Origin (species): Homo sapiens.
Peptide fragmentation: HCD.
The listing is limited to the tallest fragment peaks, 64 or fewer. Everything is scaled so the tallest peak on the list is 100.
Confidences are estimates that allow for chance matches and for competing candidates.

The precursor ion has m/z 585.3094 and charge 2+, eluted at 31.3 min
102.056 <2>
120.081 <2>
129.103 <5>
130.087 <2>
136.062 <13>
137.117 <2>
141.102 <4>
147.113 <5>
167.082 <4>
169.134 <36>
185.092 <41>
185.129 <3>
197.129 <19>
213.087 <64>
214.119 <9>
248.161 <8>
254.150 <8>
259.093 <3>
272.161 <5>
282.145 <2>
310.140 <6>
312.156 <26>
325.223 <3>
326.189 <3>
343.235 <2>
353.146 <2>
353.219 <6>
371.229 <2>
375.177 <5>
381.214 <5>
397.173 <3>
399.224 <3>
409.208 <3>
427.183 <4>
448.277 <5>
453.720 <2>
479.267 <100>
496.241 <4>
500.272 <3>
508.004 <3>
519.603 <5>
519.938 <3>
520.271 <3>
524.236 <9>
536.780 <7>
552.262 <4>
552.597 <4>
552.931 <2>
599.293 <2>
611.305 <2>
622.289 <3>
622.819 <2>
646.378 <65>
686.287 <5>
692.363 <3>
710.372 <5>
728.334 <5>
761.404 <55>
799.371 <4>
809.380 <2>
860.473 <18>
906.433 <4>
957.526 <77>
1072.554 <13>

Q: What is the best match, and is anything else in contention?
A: PDPVDPTTVTK (confidence 99%)

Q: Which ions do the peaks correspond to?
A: y1-H2O+ (129.103); y1-NH3+ (130.087); y1+ (147.113); int. PV-CO (169.134); a2+ (185.092); int. PV (197.129); b2+ (213.087); y2+ (248.161); a3+ (282.145); b3+ (310.140); int. DPV (312.156); a4+ (381.214); int. PTTV (399.224); b4+ (409.208); int. DPVD (427.183); y4+ (448.277); y9++ (479.267); a5+ (496.241); int. PTTVT (500.272); b5+ (524.236); y10++ (536.780); int. PVDPTT (611.305); y6+ (646.378); y7+ (761.404); y8+ (860.473); y9+ (957.526); y10+ (1072.554)